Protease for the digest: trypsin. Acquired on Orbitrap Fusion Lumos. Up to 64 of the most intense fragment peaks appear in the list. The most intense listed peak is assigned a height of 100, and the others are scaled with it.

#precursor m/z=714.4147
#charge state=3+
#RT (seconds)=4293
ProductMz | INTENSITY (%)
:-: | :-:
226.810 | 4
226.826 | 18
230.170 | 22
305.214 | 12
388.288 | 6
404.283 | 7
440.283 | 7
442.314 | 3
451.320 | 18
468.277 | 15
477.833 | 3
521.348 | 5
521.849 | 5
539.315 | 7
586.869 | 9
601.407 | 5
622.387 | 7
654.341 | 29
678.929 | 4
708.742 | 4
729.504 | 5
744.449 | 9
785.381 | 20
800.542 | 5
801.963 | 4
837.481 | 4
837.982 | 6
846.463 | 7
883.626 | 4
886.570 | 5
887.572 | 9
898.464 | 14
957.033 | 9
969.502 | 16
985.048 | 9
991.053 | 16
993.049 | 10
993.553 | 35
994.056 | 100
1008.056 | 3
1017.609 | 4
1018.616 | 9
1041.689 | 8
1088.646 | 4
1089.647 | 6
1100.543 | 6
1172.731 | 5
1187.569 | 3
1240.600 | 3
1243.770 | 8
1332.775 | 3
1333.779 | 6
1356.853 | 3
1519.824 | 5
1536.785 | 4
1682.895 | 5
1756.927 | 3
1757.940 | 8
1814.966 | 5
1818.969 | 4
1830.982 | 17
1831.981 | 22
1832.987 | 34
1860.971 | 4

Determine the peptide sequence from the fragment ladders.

The precursor at m/z 714.4147 with charge 3+ has a neutral mass of 2140.222 Da.

The y series is read from the C-terminus and starts from water plus a proton (19.018):
y1 451.320: +432.302 = K(+304.21)
y2 883.626: +432.306 = K(+304.21)
y4 1041.689: +158.063 = a mass that would fit A + S, or G + T
y5 1172.731: +131.042 = M
y6 1243.770: +71.039 = A
y7 1356.853: +113.083 = L/I
From the end of the y ladder to the whole peptide (MH+): 784.38 = residues not identified by this step

b series, reading in from the N-terminus, initial value a proton (1.007):
b1 468.277: +467.270 = Y with the terminal +304.21
b2 539.315: +71.038 = A
b3 654.341: +115.026 = D
b4 785.381: +131.040 = M
b5 898.464: +113.083 = L/I
b6 969.502: +71.038 = A
b7 1100.543: +131.041 = M
b8 1187.569: +87.026 = S
Beyond the last b ion, up to the whole peptide (MH+, less water): 935.65 = residues not identified by this step

Given the precursor mass, the b ion at 1187.569 and the y ion at 883.626 break bonds that are 71.04 apart: A

Answer: the peptide is (+304.21)-YADMLAMSAK(+304.21)K(+304.21), with calculated mass 2140.221 Da. The masses do not tell L from I, so that choice is not read from the ladders.

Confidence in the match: 99%
Identified fragments:
y1	451.320
y2	883.626
y2^2+	442.314
y3^2+	477.833
y4	1041.689
y4^2+	521.348
y5	1172.731
y5^2+	586.869
y6	1243.770
y6^2+	622.387
y7	1356.853
y7^2+	678.929
y8^2+	744.449
y9^2+	801.963
y10^2+	837.481
b1	468.277
b2	539.315
b3	654.341
b4	785.381
b5	898.464
b6	969.502
b7	1100.543
b8	1187.569
b9-H2O	1240.600
a1	440.283
precursor-NH3^3+	708.742
tag ion	305.214
y4^2+ iso1	521.849
y10^2+ iso1	837.982